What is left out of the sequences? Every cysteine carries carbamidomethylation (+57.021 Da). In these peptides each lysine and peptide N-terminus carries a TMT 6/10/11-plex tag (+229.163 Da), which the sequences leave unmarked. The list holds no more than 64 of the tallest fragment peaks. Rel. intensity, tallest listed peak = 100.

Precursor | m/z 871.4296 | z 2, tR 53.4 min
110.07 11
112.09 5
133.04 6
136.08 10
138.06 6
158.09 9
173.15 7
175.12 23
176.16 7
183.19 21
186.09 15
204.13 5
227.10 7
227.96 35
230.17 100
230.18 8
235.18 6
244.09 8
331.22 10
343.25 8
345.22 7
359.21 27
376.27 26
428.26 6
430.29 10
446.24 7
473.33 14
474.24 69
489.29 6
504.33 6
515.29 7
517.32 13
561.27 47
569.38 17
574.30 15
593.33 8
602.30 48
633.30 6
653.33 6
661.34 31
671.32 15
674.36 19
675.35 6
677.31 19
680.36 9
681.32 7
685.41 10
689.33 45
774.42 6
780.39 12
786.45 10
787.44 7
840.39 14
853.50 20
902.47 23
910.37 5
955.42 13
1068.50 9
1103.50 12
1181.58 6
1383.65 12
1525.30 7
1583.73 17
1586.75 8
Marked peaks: 133.04 [imm C(cam)] | 230.17 [tag ion] | 331.22 [a1] | 359.21 [b1] | 376.27 [y1] | 446.24 [b2] | 561.27 [b3] | 593.33 [y3] | 674.36 [b4] | 680.36 [y4] | 787.44 [b5] | 840.39 [y5] | 902.47 [b6] | 955.42 [y6] | 1068.50 [y7] | 1181.58 [y8] | 1383.65 [y10]
Putative peptide: ESDILDCSGCK - confident
Elemental formula: C65[13C]8H122N16[15N]2O26S2
Monoisotopic mass: 1740.8428 Da
Error: +1.1 ppm
Precursor neutral mass: 1740.845 Da
Residues the ladder does not order: G9-C10

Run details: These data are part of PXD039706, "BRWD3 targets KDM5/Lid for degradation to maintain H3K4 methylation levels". The sample material stems from Drosophila melanogaster. Sample details: material: embryos; time: 18-24 h after egg laying; extract: anti-HA immunoprecipitation; mixed conditions: BRWD3-HA IP and Oregon-R control IP, 3 replicates each. Digest: trypsin. The instrument was Orbitrap Fusion, and the fragmentation method was HCD.